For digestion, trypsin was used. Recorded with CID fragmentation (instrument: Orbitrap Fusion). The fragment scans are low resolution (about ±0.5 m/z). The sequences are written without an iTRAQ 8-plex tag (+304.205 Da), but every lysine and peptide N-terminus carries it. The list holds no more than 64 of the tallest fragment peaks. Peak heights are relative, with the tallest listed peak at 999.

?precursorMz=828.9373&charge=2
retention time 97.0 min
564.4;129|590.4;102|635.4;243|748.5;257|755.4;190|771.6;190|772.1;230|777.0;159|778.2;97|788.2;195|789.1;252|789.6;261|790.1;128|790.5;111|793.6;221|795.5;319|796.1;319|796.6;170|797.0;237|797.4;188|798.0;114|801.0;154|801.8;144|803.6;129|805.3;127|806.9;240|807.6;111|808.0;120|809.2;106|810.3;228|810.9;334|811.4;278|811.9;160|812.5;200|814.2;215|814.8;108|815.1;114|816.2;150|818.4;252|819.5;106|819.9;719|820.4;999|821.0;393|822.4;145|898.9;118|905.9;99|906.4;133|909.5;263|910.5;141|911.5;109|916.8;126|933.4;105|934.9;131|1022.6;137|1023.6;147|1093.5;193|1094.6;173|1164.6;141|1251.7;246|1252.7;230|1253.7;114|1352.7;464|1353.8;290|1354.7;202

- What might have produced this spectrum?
  TSAALSTMGSAISR, 99%

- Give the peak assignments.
  590.4 y6, 822.4 y8 +TM, 909.5 y9 +S, 1022.6 y10 +L, 1093.5 y11 +A, 1164.6 y12 +A, 1251.7 y13 +S, 564.4 b3 +TSA, 635.4 b4 +A, 748.5 b5 +L, 807.6 a6, 820.4 p-H2O²⁺, 910.5 y9 13C, 1252.7 y13 13C

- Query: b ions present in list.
  b3, b4 and b5.

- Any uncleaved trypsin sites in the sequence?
  Missed cleavages: none.

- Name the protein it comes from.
  Tumor protein D54 (Tpd52l2, Q6PCT3), residues 140 to 153.